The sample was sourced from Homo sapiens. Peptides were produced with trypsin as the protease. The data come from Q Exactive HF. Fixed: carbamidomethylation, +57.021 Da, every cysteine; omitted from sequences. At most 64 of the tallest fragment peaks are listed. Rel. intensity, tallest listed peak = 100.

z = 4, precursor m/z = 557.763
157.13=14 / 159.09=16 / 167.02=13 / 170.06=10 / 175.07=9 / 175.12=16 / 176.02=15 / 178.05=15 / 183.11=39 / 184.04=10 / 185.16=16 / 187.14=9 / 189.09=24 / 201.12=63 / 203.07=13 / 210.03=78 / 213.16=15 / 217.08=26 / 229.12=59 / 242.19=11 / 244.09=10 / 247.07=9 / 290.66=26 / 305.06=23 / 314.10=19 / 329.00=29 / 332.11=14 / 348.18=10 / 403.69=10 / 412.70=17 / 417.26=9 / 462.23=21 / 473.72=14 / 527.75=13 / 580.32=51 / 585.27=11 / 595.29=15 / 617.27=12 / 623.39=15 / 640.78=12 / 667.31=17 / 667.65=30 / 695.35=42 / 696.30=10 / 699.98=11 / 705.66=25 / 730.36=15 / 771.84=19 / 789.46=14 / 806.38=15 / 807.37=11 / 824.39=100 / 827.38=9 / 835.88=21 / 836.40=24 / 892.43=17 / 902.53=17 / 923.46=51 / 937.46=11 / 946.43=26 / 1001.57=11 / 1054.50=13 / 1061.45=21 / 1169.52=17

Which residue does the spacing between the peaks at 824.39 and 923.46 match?
The difference is 99.07, which corresponds to valine (V), residue mass 99.07.

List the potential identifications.
LDSELKNMQDMVEDYRNK
Match confidence: 99%

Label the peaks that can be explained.
824.39 is y6, 201.12 is a2, 229.12 is b2, 580.32 is y4, 923.46 is y7, 695.35 is y5, 667.65 is y16³⁺ 13C, 217.08 is SE internal, 290.66 is y4²⁺, 705.66 is y17³⁺, 189.09 is SE-CO internal, 835.88 is y13²⁺, 462.23 is y7²⁺, 314.10 is DSE-H2O internal, 771.84 is y12²⁺, 412.70 is y6²⁺, 667.31 is y16³⁺, 892.43 is y14²⁺, 1169.52 is y9, 806.38 is y6-H2O, 595.29 is y14³⁺, 332.11 is DSE internal, 203.07 is DS internal, 527.75 is y8²⁺, 1054.50 is y8, 640.78 is y10-NH3²⁺, 242.19 is LK internal, 585.27 is y9²⁺, 244.09 is QD internal, 403.69 is y6-H2O²⁺, 348.18 is y5²⁺, 175.07 is DS-CO internal, 247.07 is DM internal, 417.26 is y3

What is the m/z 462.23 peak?
m/z 462.23 is labelled y7²⁺, which refers to the last 7 residues (VEDYRNK), charge 2+.

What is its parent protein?
Keratin, type II cytoskeletal 1 (KRT1, P04264), residues 252 to 269.

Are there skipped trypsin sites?
After K6 and R16; 2 in total.

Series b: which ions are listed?
b2.